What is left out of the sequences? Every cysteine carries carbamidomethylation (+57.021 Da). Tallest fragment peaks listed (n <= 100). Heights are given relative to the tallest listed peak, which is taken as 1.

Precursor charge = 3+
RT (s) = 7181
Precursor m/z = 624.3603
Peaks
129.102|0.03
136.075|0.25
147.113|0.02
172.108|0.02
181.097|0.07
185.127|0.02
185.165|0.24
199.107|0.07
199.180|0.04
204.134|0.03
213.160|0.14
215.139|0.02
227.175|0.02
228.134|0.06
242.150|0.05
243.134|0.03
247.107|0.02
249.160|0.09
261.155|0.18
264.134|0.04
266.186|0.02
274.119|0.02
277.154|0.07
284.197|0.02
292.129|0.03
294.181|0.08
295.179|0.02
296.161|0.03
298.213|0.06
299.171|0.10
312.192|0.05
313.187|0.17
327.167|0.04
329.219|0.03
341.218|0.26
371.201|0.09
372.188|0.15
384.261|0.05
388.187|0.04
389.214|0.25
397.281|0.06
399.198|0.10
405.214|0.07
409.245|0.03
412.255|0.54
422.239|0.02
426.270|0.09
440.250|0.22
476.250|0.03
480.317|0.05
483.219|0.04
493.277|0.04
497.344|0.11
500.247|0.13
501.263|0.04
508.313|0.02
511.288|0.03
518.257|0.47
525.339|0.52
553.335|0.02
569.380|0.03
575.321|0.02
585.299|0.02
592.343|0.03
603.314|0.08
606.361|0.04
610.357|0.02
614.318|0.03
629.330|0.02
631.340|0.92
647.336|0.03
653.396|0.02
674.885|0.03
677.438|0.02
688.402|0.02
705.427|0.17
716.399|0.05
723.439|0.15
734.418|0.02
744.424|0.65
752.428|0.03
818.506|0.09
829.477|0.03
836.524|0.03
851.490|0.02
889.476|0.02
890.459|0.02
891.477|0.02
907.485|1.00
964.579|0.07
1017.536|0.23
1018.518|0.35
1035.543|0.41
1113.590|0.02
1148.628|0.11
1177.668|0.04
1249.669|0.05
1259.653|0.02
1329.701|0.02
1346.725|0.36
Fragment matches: y1-H2O at 129.102; Imm-Y at 136.075; y1 at 147.113; internal-PT-H2O at 181.097; internal-AL at 185.127; a2 at 185.165; internal-PT at 199.107; internal-II-CO at 199.180; y2 at 204.134; b2 at 213.160; internal-TI at 215.139; internal-II at 227.175; internal-VQ at 228.134; internal-IQ at 242.150; internal-IE at 243.134; internal-YI-CO at 249.160; y3 at 261.155; internal-QY-CO at 264.134; internal-YI at 277.154; internal-QY at 292.129; internal-LPT-H2O at 294.181; internal-VQA at 299.171; internal-LPT at 312.192; internal-QAL at 313.187; b3 at 341.218; y4-H2O at 371.201; y4-NH3 at 372.188; a4 at 384.261; y4 at 389.214; internal-IQY at 405.214; b4 at 412.255; internal-PTIQ at 440.250; a5 at 497.344; y5-H2O at 500.247; b5-NH3 at 508.313; y5 at 518.257; b5 at 525.339; internal-PTIQY at 603.314; y6-NH3 at 614.318; y6 at 631.340; b7-H2O at 705.427; internal-PTIQYI at 716.399; b7 at 723.439; y7 at 744.424; b8-H2O at 818.506; b8 at 836.524; y8-H2O at 889.476; y8-NH3 at 890.459; y8 at 907.485; b9 at 964.579; y9-H2O at 1017.536; y9-NH3 at 1018.518; y9 at 1035.543; y10 at 1148.628; y11 at 1249.669; y12-NH3 at 1329.701; y12 at 1346.725
Candidate peptides:
- IVQALPTIQYIIEQGGK, confident, 99%
Modifications: none
Elemental formula: C86H143N21O25
Calculated mass: 1870.0564 Da
Error: +1.4 ppm
Explained intensity: 87%
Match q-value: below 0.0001
Observed mass: 1870.059 Da

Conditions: Sample origin: Staphylococcus aureus. Protein digestion was performed with trypsin. Spectrometer: Orbitrap Fusion Lumos.